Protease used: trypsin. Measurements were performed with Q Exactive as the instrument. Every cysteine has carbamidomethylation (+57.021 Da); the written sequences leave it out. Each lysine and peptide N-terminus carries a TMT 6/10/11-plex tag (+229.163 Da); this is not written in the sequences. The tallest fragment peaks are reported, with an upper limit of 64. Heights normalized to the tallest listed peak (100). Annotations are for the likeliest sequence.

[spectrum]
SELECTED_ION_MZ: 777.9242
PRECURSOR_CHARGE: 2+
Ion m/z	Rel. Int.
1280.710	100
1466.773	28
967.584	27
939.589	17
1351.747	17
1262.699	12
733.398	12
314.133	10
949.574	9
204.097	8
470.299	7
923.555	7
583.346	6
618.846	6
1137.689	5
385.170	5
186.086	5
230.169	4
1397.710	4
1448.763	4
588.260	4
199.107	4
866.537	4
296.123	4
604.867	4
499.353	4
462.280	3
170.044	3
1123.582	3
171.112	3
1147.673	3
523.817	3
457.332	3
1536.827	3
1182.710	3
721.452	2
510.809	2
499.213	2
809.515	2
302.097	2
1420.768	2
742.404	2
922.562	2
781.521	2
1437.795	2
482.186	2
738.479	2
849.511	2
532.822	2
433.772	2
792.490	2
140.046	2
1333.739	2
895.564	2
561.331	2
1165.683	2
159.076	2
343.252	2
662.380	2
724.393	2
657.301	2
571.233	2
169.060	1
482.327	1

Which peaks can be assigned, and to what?
204.097 y(2) +NA
588.260 y(6)
343.252 b(1) +L
499.353 b(2) +R
738.479 b(5) +PAA
809.515 b(6) +A
866.537 b(7) +G
433.772 b(7)(2+)
967.584 b(8) +T
532.822 b(9)(2+) +P
1165.683 b(10) +T
583.346 b(10)(2+)
1280.710 b(11) +D
1351.747 b(12) +A
733.398 b(13)(2+) +N
186.086 y(2)-H2O
571.233 y(6)-NH3
482.327 b(2)-NH3
721.452 b(5)-NH3
792.490 b(6)-NH3
849.511 b(7)-NH3
949.574 b(8)-H2O
523.817 b(9)-H2O(2+)
1147.673 b(10)-H2O
1262.699 b(11)-H2O
1333.739 b(12)-H2O
1448.763 b(13)-NH3
724.393 b(13)-H2O(2+)
781.521 a(6)
939.589 a(8)
1137.689 a(10)
159.076 int. GT
171.112 int. TP-CO
199.107 int. TP
296.123 int. PTD-H2O
314.133 int. PTD
385.170 int. PTDA
499.213 int. PTDAN
230.169 tag ion

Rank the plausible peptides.
LRPAAAGTPTDANA (0.99)

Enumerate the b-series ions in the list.
b1, b2, b5, b6, b7, b8, b9, b10, b11, b12 and b13.